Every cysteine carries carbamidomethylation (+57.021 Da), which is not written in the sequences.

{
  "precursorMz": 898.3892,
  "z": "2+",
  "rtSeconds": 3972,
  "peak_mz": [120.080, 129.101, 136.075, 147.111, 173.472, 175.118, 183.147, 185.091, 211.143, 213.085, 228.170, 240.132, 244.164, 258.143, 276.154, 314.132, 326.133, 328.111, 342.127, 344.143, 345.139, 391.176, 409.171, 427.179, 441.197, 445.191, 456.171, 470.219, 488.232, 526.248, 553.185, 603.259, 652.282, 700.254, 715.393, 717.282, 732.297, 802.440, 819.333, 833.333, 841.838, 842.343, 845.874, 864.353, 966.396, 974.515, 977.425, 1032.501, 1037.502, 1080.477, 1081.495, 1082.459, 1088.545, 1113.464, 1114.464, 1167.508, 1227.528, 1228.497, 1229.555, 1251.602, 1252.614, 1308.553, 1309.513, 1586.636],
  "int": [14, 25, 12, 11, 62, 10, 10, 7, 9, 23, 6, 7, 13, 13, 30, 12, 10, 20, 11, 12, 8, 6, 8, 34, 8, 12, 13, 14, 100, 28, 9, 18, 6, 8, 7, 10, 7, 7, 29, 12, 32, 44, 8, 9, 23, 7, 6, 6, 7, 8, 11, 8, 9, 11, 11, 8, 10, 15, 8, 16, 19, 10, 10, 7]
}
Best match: IPDDQNFFSEDPDEK, near certain, 99%
Modified residues: none
Calculated mass: 1794.7584 Da
Matched intensity: 52%
Cleavages seen: 13 of 14
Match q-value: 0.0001
Precursor neutral mass: 1794.764 Da
Residues whose order the peaks leave open: none
Peak labels: 120.08 F immonium, 129.10 y1-H2O, 147.11 y1, 183.15 a2, 211.14 b2, 258.14 y2-H2O, 276.15 y2, 328.11 int. PDD, 342.13 int. EDP, 391.18 y3, 441.20 b4, 456.17 int. PDDQ, 470.22 y4-H2O, 488.23 y4, 603.26 y5, 717.28 int. PDDQNF, 732.30 y6, 819.33 y7, 833.33 y14-NH3(2+), 841.84 y14(2+), 842.34 y14(2+)+i, 966.40 y8, 977.43 b8, 1113.46 y9, 1114.46 y9+i, 1227.53 y10

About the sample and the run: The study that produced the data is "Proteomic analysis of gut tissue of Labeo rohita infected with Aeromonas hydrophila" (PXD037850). The sample material stems from Labeo rohita. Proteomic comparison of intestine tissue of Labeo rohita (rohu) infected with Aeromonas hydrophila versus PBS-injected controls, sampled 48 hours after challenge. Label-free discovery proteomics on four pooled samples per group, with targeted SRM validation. Conditions of this sample: material: intestine tissue; treatment: vehicle (PBS injection); time: 48 hours post infection. Proteins were subjected to digestion with trypsin. Recorded with HCD fragmentation (instrument: Orbitrap Fusion).